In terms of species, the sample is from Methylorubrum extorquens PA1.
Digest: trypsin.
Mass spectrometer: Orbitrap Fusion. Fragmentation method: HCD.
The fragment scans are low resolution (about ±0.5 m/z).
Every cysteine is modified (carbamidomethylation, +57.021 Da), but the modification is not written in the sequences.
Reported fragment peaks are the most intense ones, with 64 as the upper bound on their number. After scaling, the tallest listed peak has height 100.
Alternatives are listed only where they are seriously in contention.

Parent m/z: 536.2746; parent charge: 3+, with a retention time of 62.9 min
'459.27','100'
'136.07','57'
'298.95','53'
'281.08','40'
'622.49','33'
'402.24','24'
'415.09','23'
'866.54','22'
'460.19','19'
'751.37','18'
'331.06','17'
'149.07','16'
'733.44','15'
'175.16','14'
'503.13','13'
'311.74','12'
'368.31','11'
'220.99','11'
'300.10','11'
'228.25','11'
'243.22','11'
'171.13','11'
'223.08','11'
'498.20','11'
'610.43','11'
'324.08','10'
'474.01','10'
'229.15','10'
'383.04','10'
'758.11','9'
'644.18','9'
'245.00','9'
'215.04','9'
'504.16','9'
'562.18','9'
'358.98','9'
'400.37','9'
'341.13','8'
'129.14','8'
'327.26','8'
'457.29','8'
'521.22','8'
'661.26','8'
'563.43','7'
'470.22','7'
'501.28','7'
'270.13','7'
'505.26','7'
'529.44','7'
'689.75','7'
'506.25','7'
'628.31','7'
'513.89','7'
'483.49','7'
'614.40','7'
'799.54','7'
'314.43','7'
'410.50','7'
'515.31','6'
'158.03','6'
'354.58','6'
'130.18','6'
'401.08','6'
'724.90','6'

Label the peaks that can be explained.
Y immonium at 136.07 | y_1 at 175.16 | b_2 at 243.22 | y_6++ at 311.74 | y_4 at 402.24 | y_5 at 459.27 | y_5 isotope at 460.19 | b_4 at 470.22 | b_6-H2O at 610.43 | y_6 at 622.49 | b_6 at 628.31 | y_7 at 751.37 | y_8 at 866.54

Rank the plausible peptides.
EIVQSALDEYGAGVR, probability 99%